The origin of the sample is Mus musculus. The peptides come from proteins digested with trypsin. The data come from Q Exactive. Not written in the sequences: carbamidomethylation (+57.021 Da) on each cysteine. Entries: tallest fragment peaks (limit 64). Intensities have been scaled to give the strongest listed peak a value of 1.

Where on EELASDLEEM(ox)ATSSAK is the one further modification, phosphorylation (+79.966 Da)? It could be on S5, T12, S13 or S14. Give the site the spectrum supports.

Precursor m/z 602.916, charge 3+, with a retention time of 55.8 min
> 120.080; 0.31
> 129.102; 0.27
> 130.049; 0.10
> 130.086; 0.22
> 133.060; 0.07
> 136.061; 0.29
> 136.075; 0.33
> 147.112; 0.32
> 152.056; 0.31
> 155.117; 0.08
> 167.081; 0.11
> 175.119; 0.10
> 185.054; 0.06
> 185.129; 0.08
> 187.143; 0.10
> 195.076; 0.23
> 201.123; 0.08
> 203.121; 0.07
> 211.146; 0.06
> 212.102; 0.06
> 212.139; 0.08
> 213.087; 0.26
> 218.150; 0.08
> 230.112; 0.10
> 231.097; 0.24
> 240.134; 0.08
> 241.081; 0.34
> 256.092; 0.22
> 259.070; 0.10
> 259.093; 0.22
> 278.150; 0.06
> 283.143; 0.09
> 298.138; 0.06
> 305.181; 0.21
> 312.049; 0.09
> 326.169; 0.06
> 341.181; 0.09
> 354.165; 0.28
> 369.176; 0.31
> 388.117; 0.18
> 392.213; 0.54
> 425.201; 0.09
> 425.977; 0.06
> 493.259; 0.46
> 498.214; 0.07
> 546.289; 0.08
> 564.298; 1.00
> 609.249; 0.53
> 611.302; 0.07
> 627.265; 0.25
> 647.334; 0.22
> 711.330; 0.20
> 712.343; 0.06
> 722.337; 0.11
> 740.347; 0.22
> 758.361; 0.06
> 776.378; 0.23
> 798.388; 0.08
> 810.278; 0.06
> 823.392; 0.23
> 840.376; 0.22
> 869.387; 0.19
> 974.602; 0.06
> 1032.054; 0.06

Modification at S5 explains y5 at 493.259, y6 at 564.298 and y8 at 840.376; modification at T12 does not. Agreement with y4 at 392.213, y5 at 493.259 and y6 at 564.298 is found for S5 but not for S13. Compatible with y4 at 392.213, y5 at 493.259 and y6 at 564.298: S5. Not compatible: S14. S5 bears the modification, and the peptide is EELAS(ph)DLEEM(ox)ATSSAK.

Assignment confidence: almost certain
Explained peaks:
  147.112 y1
  218.150 y2
  305.181 y3
  392.213 y4
  493.259 y5
  564.298 y6
  711.330 y7
  840.376 y8
  259.093 b2
  129.102 y1-H2O
  130.086 y1-NH3
  201.123 y2-NH3
  546.289 y6-H2O
  647.334 y7-CH4SO
  776.378 y8-CH4SO
  241.081 b2-H2O
  354.165 b3-H2O
  425.201 b4-H2O
  627.265 b6-H3PO4
  740.347 b7-H3PO4
  869.387 b8-H3PO4
  231.097 a2
  185.129 internal-LA